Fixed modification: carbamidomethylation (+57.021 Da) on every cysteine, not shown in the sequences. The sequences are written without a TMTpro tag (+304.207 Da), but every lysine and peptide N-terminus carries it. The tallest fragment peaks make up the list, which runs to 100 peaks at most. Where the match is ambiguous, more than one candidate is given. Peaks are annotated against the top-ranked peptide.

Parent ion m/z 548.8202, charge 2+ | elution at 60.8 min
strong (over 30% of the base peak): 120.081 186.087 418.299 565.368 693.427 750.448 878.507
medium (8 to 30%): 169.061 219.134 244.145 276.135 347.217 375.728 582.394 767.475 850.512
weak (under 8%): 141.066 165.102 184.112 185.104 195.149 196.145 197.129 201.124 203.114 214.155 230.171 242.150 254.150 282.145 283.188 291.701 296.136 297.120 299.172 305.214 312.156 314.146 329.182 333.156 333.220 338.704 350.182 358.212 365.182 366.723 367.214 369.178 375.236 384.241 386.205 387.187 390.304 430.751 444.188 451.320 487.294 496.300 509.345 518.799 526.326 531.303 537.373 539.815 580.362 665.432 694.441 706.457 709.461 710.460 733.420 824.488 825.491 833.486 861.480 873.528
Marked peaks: {"immonium F": 120.08, "internal QG": 186.09, "y2-18": 201.12, "internal QL-28": 214.16, "y2": 219.13, "internal QL": 242.15, "internal FQ": 276.14, "internal GQL": 299.17, "whole tag": 305.21, "internal QGQ": 314.15, "y3-18": 329.18, "internal FQG": 333.16, "y4-18": 386.21, "y4-17": 387.19, "a1": 390.30, "b1": 418.30, "a2": 537.37, "prec-18^2": 539.82, "b2": 565.37, "a3": 665.43, "b3": 693.43, "b4-17": 733.42, "b4": 750.45, "a5": 850.51, "b5-17": 861.48, "b5": 878.51}
Likeliest peptide: LFQGQLS
Reliability: 95%
Theoretical neutral mass: 1095.6249 Da
Precursor error: +0.9 ppm
Matched intensity: 72%
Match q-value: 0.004
Observed mass: 1095.626 Da

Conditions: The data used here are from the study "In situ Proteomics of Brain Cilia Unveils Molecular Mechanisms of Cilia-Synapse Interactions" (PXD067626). Material from Mus musculus was analysed. Sample conditions: extract: streptavidin-enriched biotinylated proteins; fraction: fraction 7. Proteins were subjected to digestion with trypsin. MS/MS fragmentation: HCD.